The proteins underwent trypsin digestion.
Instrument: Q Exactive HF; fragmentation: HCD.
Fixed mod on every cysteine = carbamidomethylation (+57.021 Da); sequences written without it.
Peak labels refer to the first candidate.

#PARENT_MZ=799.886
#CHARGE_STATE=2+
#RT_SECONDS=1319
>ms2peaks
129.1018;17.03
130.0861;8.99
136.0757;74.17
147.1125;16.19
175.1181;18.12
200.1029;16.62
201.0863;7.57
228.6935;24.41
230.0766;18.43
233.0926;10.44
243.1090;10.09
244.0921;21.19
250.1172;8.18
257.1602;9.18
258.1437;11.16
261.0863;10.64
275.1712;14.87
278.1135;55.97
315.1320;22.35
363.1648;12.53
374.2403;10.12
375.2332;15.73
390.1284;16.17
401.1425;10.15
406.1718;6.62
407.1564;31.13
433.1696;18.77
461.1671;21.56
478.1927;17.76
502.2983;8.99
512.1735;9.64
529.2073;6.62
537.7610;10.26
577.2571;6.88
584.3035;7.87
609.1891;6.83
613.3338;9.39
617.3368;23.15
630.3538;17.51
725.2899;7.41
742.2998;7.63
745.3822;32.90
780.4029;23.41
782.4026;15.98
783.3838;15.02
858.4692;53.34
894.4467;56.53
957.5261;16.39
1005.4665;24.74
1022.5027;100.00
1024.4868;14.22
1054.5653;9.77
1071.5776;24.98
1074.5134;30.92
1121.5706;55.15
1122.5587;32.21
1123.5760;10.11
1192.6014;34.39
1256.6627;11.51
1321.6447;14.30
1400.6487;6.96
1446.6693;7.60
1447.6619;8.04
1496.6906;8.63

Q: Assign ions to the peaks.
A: Imm-Y 136.0757; y1 175.1181; internal EA 201.0863; internal QN 243.1090; internal NE 244.0921; a2 250.1172; y2-NH3 257.1602; b2-NH3 261.0863; b2 278.1135; internal NEA 315.1320; y3 375.2332; b3-NH3 390.1284; internal QNY 406.1718; b3 407.1564; b4-NH3 461.1671; b4 478.1927; b5 577.2571; y5 617.3368; y6 780.4029; y7 894.4467; y8-NH3 1005.4665; y8 1022.5027; y9 1121.5706; y10 1192.6014; y11 1321.6447

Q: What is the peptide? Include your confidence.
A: YNEAVQNYNQTVR - 0.90

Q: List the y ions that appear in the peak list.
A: y1, y3, y5, y6, y7, y8, y9, y10 and y11.